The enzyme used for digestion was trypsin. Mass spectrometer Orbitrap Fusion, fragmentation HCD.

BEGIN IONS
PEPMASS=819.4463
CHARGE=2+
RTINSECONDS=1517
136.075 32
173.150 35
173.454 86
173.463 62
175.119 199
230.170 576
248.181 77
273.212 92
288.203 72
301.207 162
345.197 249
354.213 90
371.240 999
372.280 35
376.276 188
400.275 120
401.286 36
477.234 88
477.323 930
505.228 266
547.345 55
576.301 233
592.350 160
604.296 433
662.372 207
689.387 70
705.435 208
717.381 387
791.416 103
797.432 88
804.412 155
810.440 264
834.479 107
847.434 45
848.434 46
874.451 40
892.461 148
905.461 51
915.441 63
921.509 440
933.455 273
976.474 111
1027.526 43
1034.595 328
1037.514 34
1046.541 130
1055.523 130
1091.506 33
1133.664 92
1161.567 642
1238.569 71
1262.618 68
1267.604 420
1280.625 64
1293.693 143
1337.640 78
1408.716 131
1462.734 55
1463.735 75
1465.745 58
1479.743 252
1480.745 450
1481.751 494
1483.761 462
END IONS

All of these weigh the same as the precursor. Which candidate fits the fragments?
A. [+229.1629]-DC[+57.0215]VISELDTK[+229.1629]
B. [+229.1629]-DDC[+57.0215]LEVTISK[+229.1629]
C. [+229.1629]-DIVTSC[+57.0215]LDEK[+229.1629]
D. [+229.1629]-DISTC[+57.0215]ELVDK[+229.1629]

Answer: A
A count of matched b and y ions gives 18 for A, 4 for B, 5 for C and 4 for D.

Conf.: 99%
Marked peaks: 230.170 -> intact tag | 345.197 -> b1 | 376.276 -> y1 | 477.234 -> a2 | 477.323 -> y2 | 505.228 -> b2 | 576.301 -> a3 | 592.350 -> y3 | 604.296 -> b3 | 689.387 -> a4 | 705.435 -> y4 | 717.381 -> b4 | 804.412 -> b5 | 810.440 -> prec-H2O 2+ | 834.479 -> y5 | 905.461 -> a6 | 915.441 -> b6-H2O | 921.509 -> y6 | 933.455 -> b6 | 1034.595 -> y7 | 1046.541 -> b7 | 1133.664 -> y8 | 1161.567 -> b8 | 1262.618 -> b9 | 1293.693 -> y9
Further peaks fit a co-eluting peptide: [+229.1629]-AVFDETYPDPVR (2+, m/z 819.42): 175.119 -> y1 | 371.240 -> y3 | 400.275 -> b2 | 547.345 -> b3 | 662.372 -> b4 | 791.416 -> b5 | 847.434 -> y7 | 892.461 -> b6 | 976.474 -> y8 | 1055.523 -> b7 | 1091.506 -> y9 | 1238.569 -> y10 | 1267.604 -> b9 | 1337.640 -> y11 | 1463.735 -> b11